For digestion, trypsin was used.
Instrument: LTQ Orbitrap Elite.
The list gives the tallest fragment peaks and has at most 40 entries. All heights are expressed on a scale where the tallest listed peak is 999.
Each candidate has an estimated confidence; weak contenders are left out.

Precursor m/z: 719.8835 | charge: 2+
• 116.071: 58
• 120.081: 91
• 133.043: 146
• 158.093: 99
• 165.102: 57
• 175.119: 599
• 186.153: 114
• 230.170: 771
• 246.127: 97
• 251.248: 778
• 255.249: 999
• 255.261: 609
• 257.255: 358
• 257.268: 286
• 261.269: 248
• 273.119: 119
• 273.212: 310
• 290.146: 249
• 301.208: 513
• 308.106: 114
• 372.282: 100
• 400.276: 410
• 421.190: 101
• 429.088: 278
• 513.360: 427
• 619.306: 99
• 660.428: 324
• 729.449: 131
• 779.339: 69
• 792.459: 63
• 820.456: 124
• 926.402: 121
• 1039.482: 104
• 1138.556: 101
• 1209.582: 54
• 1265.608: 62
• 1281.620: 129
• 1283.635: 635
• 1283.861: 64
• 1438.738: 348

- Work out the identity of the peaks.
  230.170 -> cleaved tag; 175.119 -> y1; 301.208 -> b1; 513.360 -> b3; 400.276 -> b2; 660.428 -> b4; 273.212 -> a1; 290.146 -> y2; 133.043 -> C(cam) immonium; 820.456 -> b5; 926.402 -> y7; 273.119 -> y2-17; 1039.482 -> y8; 1138.556 -> y9; 421.190 -> int(LFC[+57.0215]); 372.282 -> a2; 619.306 -> y5; 158.093 -> y1-17; 120.081 -> F immonium; 779.339 -> y6; 792.459 -> a5

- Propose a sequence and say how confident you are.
  1) [+229.1629]-AVLFC[+57.0215]LSEDR | 0.99

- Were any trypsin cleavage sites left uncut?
  Count: 0.

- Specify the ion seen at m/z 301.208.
  m/z 301.208 is identified as b1, representing the first residue (A), charge 1+.

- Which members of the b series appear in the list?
  b1, b2, b3, b4 and b5.